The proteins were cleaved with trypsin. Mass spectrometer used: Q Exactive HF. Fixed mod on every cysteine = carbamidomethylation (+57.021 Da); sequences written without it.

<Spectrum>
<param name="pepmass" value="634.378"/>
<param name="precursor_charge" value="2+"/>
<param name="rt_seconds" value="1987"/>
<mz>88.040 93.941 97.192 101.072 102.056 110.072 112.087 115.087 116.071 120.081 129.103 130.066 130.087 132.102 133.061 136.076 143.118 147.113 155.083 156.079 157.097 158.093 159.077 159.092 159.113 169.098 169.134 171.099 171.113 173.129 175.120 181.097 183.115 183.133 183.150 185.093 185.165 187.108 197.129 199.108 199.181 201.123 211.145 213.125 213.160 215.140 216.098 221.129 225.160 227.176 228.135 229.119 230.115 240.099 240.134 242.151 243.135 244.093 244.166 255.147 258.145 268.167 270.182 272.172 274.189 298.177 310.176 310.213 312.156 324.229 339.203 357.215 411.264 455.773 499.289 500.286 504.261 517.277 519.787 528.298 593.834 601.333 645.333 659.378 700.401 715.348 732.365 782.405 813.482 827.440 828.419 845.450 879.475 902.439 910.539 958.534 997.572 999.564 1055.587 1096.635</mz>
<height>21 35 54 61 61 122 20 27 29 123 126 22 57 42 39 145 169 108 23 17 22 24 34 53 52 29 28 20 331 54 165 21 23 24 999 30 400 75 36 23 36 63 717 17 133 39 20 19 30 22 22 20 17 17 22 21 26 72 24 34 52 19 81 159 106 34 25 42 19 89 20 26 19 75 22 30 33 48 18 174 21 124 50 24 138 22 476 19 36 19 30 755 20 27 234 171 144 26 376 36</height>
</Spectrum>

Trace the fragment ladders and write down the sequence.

With m/z 634.378 and charge 2+, the precursor has a neutral mass of 1266.741 Da.

y series | from C-terminus | start H2O + H+ (19.018):
y1 175.120: +156.102 = R
y2 274.189: +99.069 = V
y4 517.277: +243.088 = a gap that fits D + Q, or E + N, or G + W (order open)
y5 645.333: +128.056 = Q
y6 732.365: +87.032 = S
y7 845.450: +113.085 = L/I
y8 958.534: +113.084 = L/I
y9 1055.587: +97.053 = P
Difference between MH+ and the last y ion: 212.16 = a gap that fits L/I + V (order open)

The b-ion series, read from the N-terminus, with a start of 1.007 (one proton):
b2 213.160: +212.153 = a gap that fits L/I + V (order open)
b3 310.213: +97.053 = P

Combined: <gap 212.153>PLLSQ<gap 243.088>VR. These steps give only the mass of each gap. L = Leu or Ile.

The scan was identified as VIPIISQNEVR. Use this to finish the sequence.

212.153: VI, 212.152 by calculation
243.088: NE, 243.086 by calculation
Calculated mass 1266.730 Da; observed 1266.741 Da.

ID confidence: high
Fragment assignments:
- 175.120: y1+
- 274.189: y2+
- 517.277: y4+
- 645.333: y5+
- 732.365: y6+
- 845.450: y7+
- 958.534: y8+
- 1055.587: y9+
- 528.298: y9++
- 213.160: b2+
- 310.213: b3+
- 158.093: y1-NH3+
- 827.440: y7-H2O+
- 828.419: y7-NH3+
- 519.787: y9-NH3++
- 185.165: a2+
- 324.229: int. IPI
- 411.264: int. PIIS
- 101.072: immonium Q
- 102.056: immonium E
- 112.087: immonium R-NH3